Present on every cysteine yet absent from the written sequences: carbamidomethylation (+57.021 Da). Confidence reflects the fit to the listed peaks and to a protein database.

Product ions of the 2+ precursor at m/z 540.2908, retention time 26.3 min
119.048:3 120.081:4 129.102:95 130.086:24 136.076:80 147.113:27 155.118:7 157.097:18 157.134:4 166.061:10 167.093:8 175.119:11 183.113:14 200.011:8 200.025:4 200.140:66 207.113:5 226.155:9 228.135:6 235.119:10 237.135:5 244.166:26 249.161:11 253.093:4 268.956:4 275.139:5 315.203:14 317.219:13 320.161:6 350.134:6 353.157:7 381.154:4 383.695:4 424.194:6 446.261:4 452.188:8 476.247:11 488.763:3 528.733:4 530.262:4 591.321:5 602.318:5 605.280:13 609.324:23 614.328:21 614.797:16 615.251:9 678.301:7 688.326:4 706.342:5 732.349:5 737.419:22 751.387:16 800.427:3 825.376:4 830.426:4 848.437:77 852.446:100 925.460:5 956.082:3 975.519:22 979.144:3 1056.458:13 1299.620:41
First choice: NIDKYEGIK
Certainty: 99%
Runners-up: none close
Modified residues: none | Formula: C48H78N12O16 | Precursor error: +1.1 ppm | Intensity explained: 47% | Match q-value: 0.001
Annotation:
y1-H2O: 129.102
y1-NH3: 130.086
imm(Y): 136.076
y1: 147.113
a2: 200.140
b2: 228.135
y3: 317.219
int. YEG: 350.134
y4: 446.261
y5: 609.324
y6: 737.419
y7: 852.446

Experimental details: Protease: trypsin. Instrument used: Q Exactive.